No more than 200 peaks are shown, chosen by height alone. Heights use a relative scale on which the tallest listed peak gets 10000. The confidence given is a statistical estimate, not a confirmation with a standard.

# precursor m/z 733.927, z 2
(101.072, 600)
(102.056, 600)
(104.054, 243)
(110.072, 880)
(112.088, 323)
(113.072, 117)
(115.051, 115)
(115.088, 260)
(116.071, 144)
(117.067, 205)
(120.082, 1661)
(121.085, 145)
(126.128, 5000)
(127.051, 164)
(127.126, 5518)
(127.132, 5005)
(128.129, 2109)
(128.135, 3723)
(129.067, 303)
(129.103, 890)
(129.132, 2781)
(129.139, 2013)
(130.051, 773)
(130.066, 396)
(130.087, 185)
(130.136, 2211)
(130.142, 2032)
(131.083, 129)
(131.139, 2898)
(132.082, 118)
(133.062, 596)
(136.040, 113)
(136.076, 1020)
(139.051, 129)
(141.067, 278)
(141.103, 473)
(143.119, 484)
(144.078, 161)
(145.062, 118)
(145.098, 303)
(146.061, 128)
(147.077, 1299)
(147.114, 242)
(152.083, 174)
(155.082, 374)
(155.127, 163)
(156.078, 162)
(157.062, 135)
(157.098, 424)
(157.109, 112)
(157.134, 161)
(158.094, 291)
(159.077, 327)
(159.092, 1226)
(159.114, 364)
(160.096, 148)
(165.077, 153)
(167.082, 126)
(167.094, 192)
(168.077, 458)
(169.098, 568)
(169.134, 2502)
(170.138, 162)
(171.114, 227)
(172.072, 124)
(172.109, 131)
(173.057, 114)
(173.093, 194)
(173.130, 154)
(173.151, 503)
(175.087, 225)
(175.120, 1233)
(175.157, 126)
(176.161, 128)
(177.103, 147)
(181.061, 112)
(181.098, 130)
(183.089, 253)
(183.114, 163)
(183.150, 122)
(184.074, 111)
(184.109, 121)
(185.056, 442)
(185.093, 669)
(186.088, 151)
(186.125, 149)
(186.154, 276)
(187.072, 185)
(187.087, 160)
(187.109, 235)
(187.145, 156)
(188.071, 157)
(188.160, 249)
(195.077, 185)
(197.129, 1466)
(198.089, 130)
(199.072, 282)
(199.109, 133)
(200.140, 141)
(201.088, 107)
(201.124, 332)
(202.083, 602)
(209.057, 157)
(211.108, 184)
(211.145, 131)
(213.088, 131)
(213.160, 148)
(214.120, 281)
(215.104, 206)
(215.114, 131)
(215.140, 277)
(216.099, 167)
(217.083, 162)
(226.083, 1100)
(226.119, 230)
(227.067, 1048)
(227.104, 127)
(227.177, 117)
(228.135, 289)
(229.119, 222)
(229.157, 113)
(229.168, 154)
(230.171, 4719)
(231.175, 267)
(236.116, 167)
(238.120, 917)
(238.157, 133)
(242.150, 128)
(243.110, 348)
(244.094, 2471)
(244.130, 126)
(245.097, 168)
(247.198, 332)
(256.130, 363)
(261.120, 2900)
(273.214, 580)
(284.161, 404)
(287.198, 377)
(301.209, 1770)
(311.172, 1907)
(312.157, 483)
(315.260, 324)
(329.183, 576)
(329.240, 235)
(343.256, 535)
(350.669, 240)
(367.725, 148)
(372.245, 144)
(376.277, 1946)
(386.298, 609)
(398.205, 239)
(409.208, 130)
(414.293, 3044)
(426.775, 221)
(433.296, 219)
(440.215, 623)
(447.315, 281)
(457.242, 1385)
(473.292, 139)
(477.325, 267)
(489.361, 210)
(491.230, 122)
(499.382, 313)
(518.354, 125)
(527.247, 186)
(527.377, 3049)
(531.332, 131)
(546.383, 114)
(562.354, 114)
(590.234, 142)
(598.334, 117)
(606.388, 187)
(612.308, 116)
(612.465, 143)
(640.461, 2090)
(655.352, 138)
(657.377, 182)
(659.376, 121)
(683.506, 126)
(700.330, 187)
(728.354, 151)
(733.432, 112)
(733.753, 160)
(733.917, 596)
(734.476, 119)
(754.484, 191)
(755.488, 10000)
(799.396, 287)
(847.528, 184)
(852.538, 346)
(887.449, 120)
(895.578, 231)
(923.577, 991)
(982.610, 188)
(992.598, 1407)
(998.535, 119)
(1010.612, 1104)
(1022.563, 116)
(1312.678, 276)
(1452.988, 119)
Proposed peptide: [TMT6plex]-ALLLDPASPVNQ
Conf.: secure
Could also be: nothing close
Mods: a TMT 6/10/11-plex tag on the N-terminus | Cleavages seen: 10 of 11 | Measured neutral mass: 1465.839 Da
Fragment annotation:
147.08,y1
261.12,y2
457.24,y4
301.21,b1
414.29,b2
527.38,b3
640.46,b4
755.49,b5
852.54,b6
923.58,b7
1010.61,b8
129.07,y1-H2O
243.11,y2-H2O
244.09,y2-NH3
440.22,y4-NH3
527.25,y5-NH3
992.60,b8-H2O
273.21,a1
386.30,a2
499.38,a3
612.47,a4
895.58,a7
982.61,a8
131.08,int AS-CO
141.07,int AS-H2O
141.10,int PA-CO
157.10,int SP-CO
159.08,int AS
167.08,int SP-H2O
169.10,int PA
169.13,int PV-CO
185.09,int SP
186.13,int VN-CO
197.13,int PV
201.12,int LD-CO
213.09,int DP
214.12,int VN
227.18,int LL
229.12,int LD
238.12,int PAS-H2O
256.13,int PAS
284.16,int SPV
311.17,int PVN
398.21,int SPVN
101.07,immonium Q
230.17,whole tag
126.13,reporter
127.13,reporter
127.13,reporter
128.13,reporter
128.14,reporter
129.13,reporter
129.14,reporter
130.14,reporter
130.14,reporter
131.14,reporter
170.14,int PV-CO 13C
231.18,whole tag 13C
245.10,y2-NH3 13C

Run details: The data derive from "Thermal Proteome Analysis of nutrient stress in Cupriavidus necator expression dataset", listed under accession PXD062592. This one is from Cupriavidus necator H16. Sample details: strain: H16; material: cells. Peptides were produced with trypsin as the protease. Which instrument? Q Exactive. Fragment m/z values are singly charged equivalents where a charge could be assigned, and as recorded otherwise.